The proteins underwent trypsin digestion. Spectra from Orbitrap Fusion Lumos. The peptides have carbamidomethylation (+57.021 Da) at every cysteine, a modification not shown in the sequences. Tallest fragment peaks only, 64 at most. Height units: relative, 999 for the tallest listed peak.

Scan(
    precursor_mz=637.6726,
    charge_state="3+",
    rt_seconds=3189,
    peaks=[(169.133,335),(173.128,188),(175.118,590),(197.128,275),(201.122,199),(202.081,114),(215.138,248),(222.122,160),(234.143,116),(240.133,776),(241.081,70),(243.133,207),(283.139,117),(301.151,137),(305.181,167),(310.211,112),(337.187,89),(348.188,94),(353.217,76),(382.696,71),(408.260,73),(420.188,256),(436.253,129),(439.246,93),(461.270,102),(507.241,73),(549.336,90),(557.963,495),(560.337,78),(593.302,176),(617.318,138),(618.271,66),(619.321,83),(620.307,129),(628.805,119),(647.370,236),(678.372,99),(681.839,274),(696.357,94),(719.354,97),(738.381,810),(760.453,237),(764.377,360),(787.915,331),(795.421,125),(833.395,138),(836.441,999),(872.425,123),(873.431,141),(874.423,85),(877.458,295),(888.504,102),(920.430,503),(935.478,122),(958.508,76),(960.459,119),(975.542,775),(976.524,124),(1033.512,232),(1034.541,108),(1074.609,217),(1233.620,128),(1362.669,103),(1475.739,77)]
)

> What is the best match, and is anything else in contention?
{"(pyro)-QKPVLEEQVIKESDASK": "99%"}

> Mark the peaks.
169.13  int. PV-CO
197.13  int. PV
215.14  int. LE-CO
222.12  b2-H2O
234.14  y2
240.13  b2
243.13  int. LE
305.18  y3
310.21  int. PVL
337.19  b3
382.70  y7^2
408.26  a4
436.25  b4
507.24  y5
549.34  b5
557.96  y15^3
617.32  y11^2
618.27  y6-H2O
678.37  b6
681.84  y12^2
696.36  int. PVLEEQ
738.38  y13^2
764.38  y7
787.92  y14^2
836.44  y15^2
877.46  y8
935.48  b8
958.51  y9-H2O
976.52  y9
1034.54  b9
1233.62  y11
1362.67  y12
1475.74  y13